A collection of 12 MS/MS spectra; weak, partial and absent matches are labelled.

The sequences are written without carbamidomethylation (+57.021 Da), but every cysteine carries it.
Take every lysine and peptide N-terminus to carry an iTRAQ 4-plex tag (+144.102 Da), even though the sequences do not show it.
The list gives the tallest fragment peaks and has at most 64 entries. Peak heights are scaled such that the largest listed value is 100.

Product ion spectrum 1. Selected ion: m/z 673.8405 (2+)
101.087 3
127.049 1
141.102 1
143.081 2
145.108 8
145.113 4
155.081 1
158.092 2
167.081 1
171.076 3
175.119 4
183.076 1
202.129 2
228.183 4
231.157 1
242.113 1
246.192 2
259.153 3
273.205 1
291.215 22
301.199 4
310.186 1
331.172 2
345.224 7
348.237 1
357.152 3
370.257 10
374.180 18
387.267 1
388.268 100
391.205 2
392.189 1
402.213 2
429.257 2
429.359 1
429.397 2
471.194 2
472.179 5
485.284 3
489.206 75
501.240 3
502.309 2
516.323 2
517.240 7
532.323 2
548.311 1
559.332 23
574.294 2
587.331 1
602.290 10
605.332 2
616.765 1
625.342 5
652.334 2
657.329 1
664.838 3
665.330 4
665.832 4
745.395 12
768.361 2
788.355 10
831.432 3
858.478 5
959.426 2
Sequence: NDDIADGNPK
Confidence: 0.99
Matched intensity: 79%
Cleavages seen: 8 of 9
Neutral mass: 1345.666 Da
Residues whose order the peaks leave open: A5-D6
Ion assignments: {"y(1)": 291.215, "y(2)": 388.268, "y(3)": 502.309, "y(4)": 559.332, "y(6)": 745.395, "y(7)": 858.478, "b(1)": 259.153, "b(2)": 374.180, "b(3)": 489.206, "b(4)": 602.290, "b(6)": 788.355, "b(8)": 959.426, "y(1)-H2O": 273.205, "y(2)-H2O": 370.257, "y(3)-NH3": 485.284, "y(5)-NH3": 657.329, "b(2)-NH3": 357.152, "b(3)-H2O": 471.194, "b(3)-NH3": 472.179, "a(1)": 231.157, "a(4)": 574.294, "precursor-H2O++": 664.838, "precursor-NH3++": 665.330, "cleaved tag": 145.108, "precursor-NH3++ M+1": 665.832}

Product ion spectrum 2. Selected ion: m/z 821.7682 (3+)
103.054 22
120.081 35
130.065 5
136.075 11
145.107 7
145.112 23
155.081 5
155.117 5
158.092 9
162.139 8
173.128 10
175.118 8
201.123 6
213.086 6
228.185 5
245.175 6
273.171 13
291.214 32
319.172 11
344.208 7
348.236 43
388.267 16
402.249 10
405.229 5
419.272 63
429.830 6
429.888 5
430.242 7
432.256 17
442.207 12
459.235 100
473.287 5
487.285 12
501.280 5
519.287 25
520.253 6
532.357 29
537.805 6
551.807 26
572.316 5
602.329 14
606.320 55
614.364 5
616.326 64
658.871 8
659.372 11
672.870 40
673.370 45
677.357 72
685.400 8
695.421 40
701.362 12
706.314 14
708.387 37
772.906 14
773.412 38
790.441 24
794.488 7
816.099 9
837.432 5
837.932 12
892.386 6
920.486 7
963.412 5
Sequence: QADLEKEELAEELASSLSGR
Confidence: 0.99
Matched intensity: 59%
Cleavages seen: 18 of 19
Neutral mass: 2462.283 Da
Residues whose order the peaks leave open: S18-G19
Ion assignments: {"y(1)": 175.118, "y(3)": 319.172, "y(4)": 432.256, "y(5)": 519.287, "y(6)": 606.320, "y(7)": 677.357, "y(8)": 790.441, "b(1)": 273.171, "b(2)": 344.208, "b(3)": 459.235, "b(4)": 572.316, "b(5)": 701.362, "b(6)++": 487.285, "b(7)++": 551.807, "b(8)++": 616.326, "b(9)++": 672.870, "b(10)++": 708.387, "b(11)++": 772.906, "b(12)++": 837.432, "y(1)-NH3": 158.092, "y(5)-H2O": 501.280, "y(8)-NH3": 773.412, "b(3)-NH3": 442.207, "b(14)-H2O++": 920.486, "a(1)": 245.175, "a(5)": 673.370, "precursor-NH3+++": 816.099, "int SL-CO": 173.128, "int SL": 201.123, "int EK": 402.249}

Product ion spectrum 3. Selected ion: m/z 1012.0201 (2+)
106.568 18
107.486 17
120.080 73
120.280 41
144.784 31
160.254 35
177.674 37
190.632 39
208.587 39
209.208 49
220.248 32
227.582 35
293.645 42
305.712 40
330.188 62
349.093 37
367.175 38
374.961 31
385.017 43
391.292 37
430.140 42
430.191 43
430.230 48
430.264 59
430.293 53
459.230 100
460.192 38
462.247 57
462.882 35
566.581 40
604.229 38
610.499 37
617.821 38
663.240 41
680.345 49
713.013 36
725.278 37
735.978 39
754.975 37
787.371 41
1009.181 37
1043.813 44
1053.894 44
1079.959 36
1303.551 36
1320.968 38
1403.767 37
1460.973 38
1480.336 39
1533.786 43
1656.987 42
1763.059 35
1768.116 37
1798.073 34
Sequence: GQETSTNPIASIFAWTR
Confidence: 0.40
Not ruled out: none of these - 0.60
Neutral mass: 2022.026 Da
Ion assignments: {"y(3)": 462.247, "y(5)": 680.345, "b(2)": 330.188, "b(3)": 459.230, "F immonium": 120.080}

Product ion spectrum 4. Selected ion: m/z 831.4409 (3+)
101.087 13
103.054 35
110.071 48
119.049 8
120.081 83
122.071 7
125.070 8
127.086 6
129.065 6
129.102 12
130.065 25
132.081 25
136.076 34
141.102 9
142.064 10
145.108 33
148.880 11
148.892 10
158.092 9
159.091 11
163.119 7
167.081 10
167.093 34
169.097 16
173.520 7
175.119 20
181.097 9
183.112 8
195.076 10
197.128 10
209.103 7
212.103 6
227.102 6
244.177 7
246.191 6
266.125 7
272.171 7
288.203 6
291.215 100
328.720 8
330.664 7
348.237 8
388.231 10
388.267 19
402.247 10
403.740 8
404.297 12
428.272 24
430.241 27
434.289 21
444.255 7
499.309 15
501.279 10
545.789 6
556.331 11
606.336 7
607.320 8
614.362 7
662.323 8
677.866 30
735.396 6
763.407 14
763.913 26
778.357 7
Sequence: LGFGSFVDKDISPFSYTAPR
Confidence: 0.80
Not ruled out: none of these - 0.20
Neutral mass: 2491.301 Da
Ion assignments: {"y(1)": 175.119, "y(2)": 272.171, "y(4)": 444.255, "y(5)": 607.320, "y(12)++": 763.407, "b(5)": 606.336, "b(10)++": 677.866, "y(1)-NH3": 158.092, "b(6)-H2O": 735.396, "a(3)": 434.289, "F immonium": 120.081, "Y immonium": 136.076, "cleaved tag": 145.108, "y(12)++ M+1": 763.913}

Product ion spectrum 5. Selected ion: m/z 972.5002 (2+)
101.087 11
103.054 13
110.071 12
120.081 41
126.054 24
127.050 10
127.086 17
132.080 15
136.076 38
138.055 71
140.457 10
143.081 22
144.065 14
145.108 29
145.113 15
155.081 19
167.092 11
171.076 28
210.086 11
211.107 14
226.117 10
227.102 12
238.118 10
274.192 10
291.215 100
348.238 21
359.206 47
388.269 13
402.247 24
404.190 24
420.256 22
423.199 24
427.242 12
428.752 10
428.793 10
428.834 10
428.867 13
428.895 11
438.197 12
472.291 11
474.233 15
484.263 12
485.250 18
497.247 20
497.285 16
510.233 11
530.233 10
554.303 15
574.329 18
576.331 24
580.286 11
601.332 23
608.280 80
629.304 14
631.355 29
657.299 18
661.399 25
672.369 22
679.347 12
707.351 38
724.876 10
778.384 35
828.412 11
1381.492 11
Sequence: YDGQVAVFGSDLQEK
Confidence: 0.90
Matched intensity: 36%
Cleavages seen: 7 of 14
Neutral mass: 1942.986 Da
Residues whose order the peaks leave open: Y1-D2, G3-Q4, V7-D11, L12-Q13
Ion assignments: {"y(1)": 291.215, "y(2)": 420.256, "y(4)": 661.399, "b(2)": 423.199, "b(4)": 608.280, "b(5)": 707.351, "b(6)": 778.384, "y(1)-NH3": 274.192, "y(2)-H2O": 402.247, "a(4)": 580.286, "F immonium": 120.081, "Y immonium": 136.076, "cleaved tag": 145.108}

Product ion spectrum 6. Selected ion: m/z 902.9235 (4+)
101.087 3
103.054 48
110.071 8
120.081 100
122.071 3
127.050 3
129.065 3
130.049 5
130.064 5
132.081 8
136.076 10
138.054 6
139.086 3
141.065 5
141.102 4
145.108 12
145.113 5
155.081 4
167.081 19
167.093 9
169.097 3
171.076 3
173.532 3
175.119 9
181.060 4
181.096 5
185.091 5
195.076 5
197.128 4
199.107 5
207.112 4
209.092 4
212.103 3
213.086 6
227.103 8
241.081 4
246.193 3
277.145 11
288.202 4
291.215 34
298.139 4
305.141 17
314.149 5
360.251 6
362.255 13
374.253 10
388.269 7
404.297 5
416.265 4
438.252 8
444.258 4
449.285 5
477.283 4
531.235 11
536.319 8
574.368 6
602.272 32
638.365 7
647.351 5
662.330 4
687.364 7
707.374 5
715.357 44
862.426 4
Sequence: CPEALFQPCFLGMESCGIHETTFNSIM[Oxidation]K
Confidence: 0.90
Matched intensity: 54%
Cleavages seen: 8 of 27
Neutral mass: 3607.665 Da
Residues whose order the peaks leave open: P2-E3, Q7-N24, S25-I26
Ion assignments: {"y(1)": 291.215, "y(2)": 438.252, "y(4)": 638.365, "b(1)": 305.141, "b(3)": 531.235, "b(4)": 602.272, "b(5)": 715.357, "b(6)": 862.426, "y(2)-CH4SO": 374.253, "y(4)-CH4SO": 574.368, "a(1)": 277.145, "a(5)": 687.364, "int PE-CO": 199.107, "int PE-H2O": 209.092, "int PE": 227.103, "int PEA": 298.139, "H immonium": 110.071, "F immonium": 120.081, "cleaved tag": 145.108}

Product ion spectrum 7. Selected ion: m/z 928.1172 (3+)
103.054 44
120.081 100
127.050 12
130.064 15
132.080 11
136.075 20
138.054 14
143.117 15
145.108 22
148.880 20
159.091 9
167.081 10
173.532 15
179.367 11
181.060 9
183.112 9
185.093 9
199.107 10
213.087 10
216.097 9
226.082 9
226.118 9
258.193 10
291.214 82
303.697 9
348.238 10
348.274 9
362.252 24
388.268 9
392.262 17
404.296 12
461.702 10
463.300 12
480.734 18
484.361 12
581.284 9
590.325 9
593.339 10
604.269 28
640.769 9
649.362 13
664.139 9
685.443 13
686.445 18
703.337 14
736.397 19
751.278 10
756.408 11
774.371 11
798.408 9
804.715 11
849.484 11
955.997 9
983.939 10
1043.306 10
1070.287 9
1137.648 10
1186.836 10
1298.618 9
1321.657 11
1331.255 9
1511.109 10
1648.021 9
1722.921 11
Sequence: AEGSDVANAVLDGADCIMLSGETAK
Confidence: 0.90
Matched intensity: 25%
Cleavages seen: 9 of 24
Neutral mass: 2781.330 Da
Residues whose order the peaks leave open: A1-D5, N8-M18, G21-E22
Ion assignments: {"y(1)": 291.214, "y(2)": 362.252, "y(3)": 463.300, "y(5)": 649.362, "y(6)": 736.397, "y(7)": 849.484, "b(5)": 604.269, "b(6)": 703.337, "b(7)": 774.371, "cleaved tag": 145.108}

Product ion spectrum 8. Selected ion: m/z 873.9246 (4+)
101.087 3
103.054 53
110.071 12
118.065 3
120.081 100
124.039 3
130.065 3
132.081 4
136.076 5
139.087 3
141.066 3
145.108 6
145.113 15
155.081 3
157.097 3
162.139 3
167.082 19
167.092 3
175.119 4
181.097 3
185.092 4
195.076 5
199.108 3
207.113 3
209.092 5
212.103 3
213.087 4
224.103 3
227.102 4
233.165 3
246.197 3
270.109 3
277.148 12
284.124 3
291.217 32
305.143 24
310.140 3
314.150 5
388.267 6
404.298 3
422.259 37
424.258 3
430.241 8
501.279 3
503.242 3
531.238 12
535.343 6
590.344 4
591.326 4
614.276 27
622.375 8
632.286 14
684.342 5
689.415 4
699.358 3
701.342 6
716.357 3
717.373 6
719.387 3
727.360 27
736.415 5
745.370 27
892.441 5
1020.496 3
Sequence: CPETLFQPSFIGM[Oxidation]ESAGIHETTYNSIMK
Confidence: 0.90
Matched intensity: 67%
Cleavages seen: 12 of 27
Neutral mass: 3491.669 Da
Residues whose order the peaks leave open: P2-E3, P8-I18, H19-Y23
Ion assignments: {"y(1)": 291.217, "y(2)": 422.259, "y(3)": 535.343, "y(4)": 622.375, "y(5)": 736.415, "y(10)++": 684.342, "b(1)": 305.143, "b(3)": 531.238, "b(4)": 632.286, "b(5)": 745.370, "b(6)": 892.441, "b(7)": 1020.496, "y(5)-NH3": 719.387, "b(4)-H2O": 614.276, "b(5)-H2O": 727.360, "a(1)": 277.148, "a(3)": 503.242, "a(5)": 717.373, "int PS-CO": 157.097, "int PS-H2O": 167.082, "int PS": 185.092, "int PE-CO": 199.108, "int PE-H2O": 209.092, "int PE": 227.102, "H immonium": 110.071, "F immonium": 120.081, "Y immonium": 136.076}

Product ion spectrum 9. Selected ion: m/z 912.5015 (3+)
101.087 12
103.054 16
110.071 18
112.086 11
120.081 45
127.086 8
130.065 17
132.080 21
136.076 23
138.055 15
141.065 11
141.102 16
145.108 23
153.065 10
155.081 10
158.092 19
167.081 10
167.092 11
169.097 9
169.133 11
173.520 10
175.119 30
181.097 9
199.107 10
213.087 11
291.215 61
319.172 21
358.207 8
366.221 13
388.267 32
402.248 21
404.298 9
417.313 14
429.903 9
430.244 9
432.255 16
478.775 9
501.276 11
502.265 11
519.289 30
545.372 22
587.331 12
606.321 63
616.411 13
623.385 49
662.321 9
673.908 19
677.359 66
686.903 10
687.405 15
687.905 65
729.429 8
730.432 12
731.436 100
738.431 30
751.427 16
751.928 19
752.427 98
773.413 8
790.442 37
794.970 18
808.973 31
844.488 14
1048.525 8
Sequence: KQADLEKEELAEELASSLSGR
Confidence: 0.99
Matched intensity: 57%
Cleavages seen: 16 of 20
Neutral mass: 2734.483 Da
Residues whose order the peaks leave open: L5-K7, S19-G20
Ion assignments: {"y(1)": 175.119, "y(3)": 319.172, "y(4)": 432.255, "y(5)": 519.289, "y(6)": 606.321, "y(7)": 677.359, "y(8)": 790.442, "y(10)": 1048.525, "b(1)": 417.313, "b(2)": 545.372, "b(3)": 616.411, "b(4)": 731.436, "b(4)++": 366.221, "b(7)++": 623.385, "b(8)++": 687.905, "b(9)++": 752.427, "b(10)++": 808.973, "b(11)++": 844.488, "y(1)-NH3": 158.092, "y(5)-H2O": 501.276, "y(5)-NH3": 502.265, "y(8)-NH3": 773.413, "b(6)-NH3++": 478.775, "int EK": 402.248, "R-NH3 immonium": 112.086, "cleaved tag": 145.108}

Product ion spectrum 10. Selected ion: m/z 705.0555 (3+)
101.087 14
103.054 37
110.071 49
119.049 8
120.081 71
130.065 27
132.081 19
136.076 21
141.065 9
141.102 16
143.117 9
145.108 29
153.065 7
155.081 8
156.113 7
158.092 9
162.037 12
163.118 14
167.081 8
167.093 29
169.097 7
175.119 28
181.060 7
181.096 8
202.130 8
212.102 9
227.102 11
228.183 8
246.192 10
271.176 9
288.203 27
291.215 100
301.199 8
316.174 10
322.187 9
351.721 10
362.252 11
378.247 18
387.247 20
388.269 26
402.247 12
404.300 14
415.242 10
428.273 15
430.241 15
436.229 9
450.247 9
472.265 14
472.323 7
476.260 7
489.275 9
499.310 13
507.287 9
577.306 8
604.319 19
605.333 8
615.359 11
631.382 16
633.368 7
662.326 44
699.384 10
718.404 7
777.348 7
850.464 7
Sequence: GNVGFVFTKEDLTEIR
Confidence: 0.90
Matched intensity: 26%
Cleavages seen: 8 of 15
Neutral mass: 2112.145 Da
Residues whose order the peaks leave open: F5-V6, F7-D11, L12-E14
Ion assignments: {"y(1)": 175.119, "y(2)": 288.203, "y(5)": 631.382, "b(1)": 202.130, "b(2)": 316.174, "b(3)": 415.242, "b(4)": 472.265, "b(6)": 718.404, "y(1)-NH3": 158.092, "y(2)-NH3": 271.176, "a(3)": 387.247, "precursor-NH3+++": 699.384, "F immonium": 120.081, "cleaved tag": 145.108}

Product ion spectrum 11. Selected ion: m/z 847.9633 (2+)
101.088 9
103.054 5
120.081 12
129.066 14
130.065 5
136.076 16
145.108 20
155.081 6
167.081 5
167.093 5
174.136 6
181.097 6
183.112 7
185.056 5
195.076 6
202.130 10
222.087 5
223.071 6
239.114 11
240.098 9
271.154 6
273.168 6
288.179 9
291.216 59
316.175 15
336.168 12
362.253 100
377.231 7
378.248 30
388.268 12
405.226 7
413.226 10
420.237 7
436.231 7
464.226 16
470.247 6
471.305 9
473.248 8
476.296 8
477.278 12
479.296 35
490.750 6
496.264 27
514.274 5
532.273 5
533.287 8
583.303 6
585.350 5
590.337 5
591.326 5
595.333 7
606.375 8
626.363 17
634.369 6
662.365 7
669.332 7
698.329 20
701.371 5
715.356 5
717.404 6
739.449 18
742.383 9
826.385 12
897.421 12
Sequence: GNPTVEVDLFTSK
Confidence: 0.99
Matched intensity: 41%
Cleavages seen: 10 of 12
Neutral mass: 1693.912 Da
Residues whose order the peaks leave open: V5-E6, V7-D8
Ion assignments: {"y(1)": 291.216, "y(2)": 378.248, "y(3)": 479.296, "y(4)": 626.363, "y(5)": 739.449, "y(7)++": 477.278, "y(9)++": 591.326, "b(1)": 202.130, "b(2)": 316.175, "b(3)": 413.226, "b(4)": 514.274, "b(6)": 742.383, "y(8)-NH3++": 533.287, "b(4)-H2O": 496.264, "b(5)-H2O": 595.333, "a(1)": 174.136, "a(2)": 288.179, "F immonium": 120.081, "cleaved tag": 145.108}

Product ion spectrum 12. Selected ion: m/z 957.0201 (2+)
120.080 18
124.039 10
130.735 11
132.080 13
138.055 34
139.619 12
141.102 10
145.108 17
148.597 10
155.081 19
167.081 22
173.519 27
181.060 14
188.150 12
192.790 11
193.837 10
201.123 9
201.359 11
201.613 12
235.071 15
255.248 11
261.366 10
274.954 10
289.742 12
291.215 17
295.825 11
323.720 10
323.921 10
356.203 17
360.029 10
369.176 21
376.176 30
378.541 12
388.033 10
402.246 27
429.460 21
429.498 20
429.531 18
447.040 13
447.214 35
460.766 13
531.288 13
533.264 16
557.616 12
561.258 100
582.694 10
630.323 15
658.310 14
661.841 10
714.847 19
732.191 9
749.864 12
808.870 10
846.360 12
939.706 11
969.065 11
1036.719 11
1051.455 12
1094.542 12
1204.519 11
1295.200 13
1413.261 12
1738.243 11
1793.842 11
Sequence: ACANPAAGSVILLENLR
Confidence: 0.85
Not ruled out: none of these - 0.15
Matched intensity: 26%
Cleavages seen: 6 of 16
Neutral mass: 1912.026 Da
Residues whose order the peaks leave open: A1-C2, A6-L13, N15-R17
Ion assignments: {"y(3)": 402.246, "y(4)": 531.288, "b(2)": 376.176, "b(3)": 447.214, "b(4)": 561.258, "b(5)": 658.310, "a(1)": 188.150, "a(4)": 533.264, "cleaved tag": 145.108}

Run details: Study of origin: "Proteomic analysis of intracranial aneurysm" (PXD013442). Organism: Homo sapiens. Sample conditions: material: brain vessel tissue; groups in itraq mix: control and three intracranial aneurysm subgroups (pooled). The proteins had been digested by trypsin. Acquisition details: instrument LTQ Orbitrap, fragmentation HCD.